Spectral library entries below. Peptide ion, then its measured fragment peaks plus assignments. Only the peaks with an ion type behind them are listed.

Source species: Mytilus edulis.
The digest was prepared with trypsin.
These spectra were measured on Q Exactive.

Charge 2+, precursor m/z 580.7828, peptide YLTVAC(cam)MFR
  (86.096, 247) "Imm-L/I"
  (120.080, 44) "Imm-F"
  (133.042, 12) "Imm-C(cam)"
  (136.075, 999) "Imm-Y"
  (158.092, 20) "y1-NH3"
  (173.128, 129) "int(TV-CO)"
  (175.118, 104) "y1"
  (183.112, 11) "int(TV-H2O)"
  (201.123, 41) "int(TV)"
  (215.139, 24) "int(LT)"
  (232.074, 54) "int(AC(cam))"
  (249.159, 577) "a2"
  (272.160, 22) "int(TVA)"
  (277.153, 158) "b2"
  (292.077, 12) "int(C(cam)M)"
  (305.159, 61) "y2-NH3"
  (322.185, 26) "y2"
  (360.190, 88) "b3-H2O"
  (363.115, 24) "int(AC(cam)M)"
  (378.202, 44) "b3"
  (432.190, 11) "int(TVAC(cam))"
  (436.201, 28) "y3-NH3"
  (439.146, 23) "int(C(cam)MF)"
  (453.229, 41) "y3"
  (596.232, 29) "y4-NH3"
  (613.256, 134) "y4"
  (667.266, 34) "y5-NH3"
  (684.293, 474) "y5"
  (783.361, 266) "y6"
  (867.387, 13) "y7-NH3"
  (884.407, 776) "y7"
  (997.493, 78) "y8"
ID confidence: near certain

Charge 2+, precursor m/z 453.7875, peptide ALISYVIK
  (72.081, 155) "Imm-V"
  (84.081, 135) "Imm-K-NH3"
  (86.097, 999) "Imm-L/I"
  (129.102, 134) "y1-H2O"
  (130.086, 62) "y1-NH3"
  (136.075, 239) "Imm-Y"
  (147.113, 100) "y1"
  (157.133, 261) "a2"
  (183.113, 12) "int(IS-H2O)"
  (185.128, 67) "b2"
  (185.164, 30) "int(VI-CO)"
  (199.180, 104) "int(LI-CO)"
  (201.123, 27) "int(IS)"
  (213.158, 15) "int(VI)"
  (223.107, 15) "int(SY-CO)"
  (227.176, 14) "int(LI)"
  (242.186, 10) "y2-H2O"
  (251.101, 46) "int(SY)"
  (260.196, 68) "y2"
  (346.174, 57) "int(ISY-H2O)"
  (350.170, 53) "int(SYV)"
  (359.264, 14) "y3"
  (364.185, 34) "int(ISY)"
  (463.250, 39) "int(ISYV)"
  (522.328, 27) "y4"
  (609.361, 97) "y5"
  (722.438, 70) "y6"
ID confidence: near certain